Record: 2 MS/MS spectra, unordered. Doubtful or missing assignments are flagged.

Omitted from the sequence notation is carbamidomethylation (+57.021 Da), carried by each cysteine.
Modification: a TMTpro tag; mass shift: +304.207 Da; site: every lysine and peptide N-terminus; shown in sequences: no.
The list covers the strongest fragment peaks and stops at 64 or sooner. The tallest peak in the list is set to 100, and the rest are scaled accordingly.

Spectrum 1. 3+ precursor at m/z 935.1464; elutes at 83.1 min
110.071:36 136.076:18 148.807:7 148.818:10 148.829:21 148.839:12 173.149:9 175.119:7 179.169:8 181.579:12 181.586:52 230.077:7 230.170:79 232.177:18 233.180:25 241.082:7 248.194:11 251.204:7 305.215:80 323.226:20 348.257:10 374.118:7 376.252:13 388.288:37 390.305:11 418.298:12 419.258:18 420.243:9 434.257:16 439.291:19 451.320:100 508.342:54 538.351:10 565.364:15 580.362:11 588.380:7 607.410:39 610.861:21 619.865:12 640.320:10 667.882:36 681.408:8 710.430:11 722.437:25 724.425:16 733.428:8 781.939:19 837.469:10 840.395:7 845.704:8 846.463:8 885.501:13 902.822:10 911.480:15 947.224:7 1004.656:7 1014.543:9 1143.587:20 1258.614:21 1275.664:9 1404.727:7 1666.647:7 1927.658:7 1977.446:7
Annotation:
451.320 y1
508.342 y2
607.410 y3
722.437 y4
885.501 y5
1014.543 y6
1143.587 y7
1258.614 y8
376.252 b1
439.291 b3-H3PO4++
610.861 b6-H3PO4++
667.882 b7-H3PO4++
724.425 b8-H3PO4++
781.939 b9-H3PO4++
846.463 b10-H3PO4++
348.257 a1
374.118 internal DEE
136.076 imm(Y)
305.215 cleaved tag
Sequence: AKS(ph)VEDNLDEEYDVGK (0.99)
Elemental formula: C100[13C]21H195N22[15N]6O44P; Mass error: +1.0 ppm; Backbone bonds with an ion: 9 of 15; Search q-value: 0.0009; Protein match: peptidylprolyl isomerase (PF3D7_0812500, Q8IAW1); Precursor neutral mass: 2802.417 Da

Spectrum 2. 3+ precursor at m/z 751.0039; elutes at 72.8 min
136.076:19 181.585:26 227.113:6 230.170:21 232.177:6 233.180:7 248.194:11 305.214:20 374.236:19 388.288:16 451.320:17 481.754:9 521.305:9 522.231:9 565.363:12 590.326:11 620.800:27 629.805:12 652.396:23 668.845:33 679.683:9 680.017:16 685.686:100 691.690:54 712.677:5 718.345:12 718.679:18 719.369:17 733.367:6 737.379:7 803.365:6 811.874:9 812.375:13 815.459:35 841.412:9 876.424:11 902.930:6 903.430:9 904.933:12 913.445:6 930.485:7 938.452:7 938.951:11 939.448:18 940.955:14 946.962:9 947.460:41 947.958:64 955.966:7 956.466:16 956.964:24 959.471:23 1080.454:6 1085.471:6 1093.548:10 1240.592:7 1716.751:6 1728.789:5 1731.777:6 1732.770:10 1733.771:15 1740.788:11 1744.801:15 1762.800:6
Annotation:
451.320 y1
565.363 y2
652.396 y3
815.459 y4
930.485 y5
1093.548 y6
668.845 y8++
733.367 y9++
841.412 y11-H3PO4++
521.305 b2-H3PO4
718.345 precursor-H3PO4+++
136.076 imm(Y)
305.214 cleaved tag
718.679 precursor-H3PO4+++ M+1
Sequence: S(ph)FS(ph)ESRYDYSNK (0.75); else S(ph)FSES(ph)RYDYSNK (0.20)
Protein match: peptidylprolyl isomerase (PF3D7_0812500, Q8IAW1); Precursor neutral mass: 2249.990 Da

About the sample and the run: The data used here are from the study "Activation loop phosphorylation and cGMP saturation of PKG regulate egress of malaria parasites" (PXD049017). Source organism: Plasmodium falciparum 3D7. Sample details: strain: 3D7; material: schizonts; treatment: compound 2 for 2 h then washout for 15 min; extract: phosphopeptides (SMOAC TiO2 and Fe-NTA), high pH reversed-phase fraction; tmt mix: PKG-GFP control, pkg T695A and pkg T695E lines (rapamycin treated), 3 biological x 2 technical replicates; fraction: 4. Digestion of the proteins employed trypsin. Instrument = Orbitrap Eclipse; fragmentation = HCD.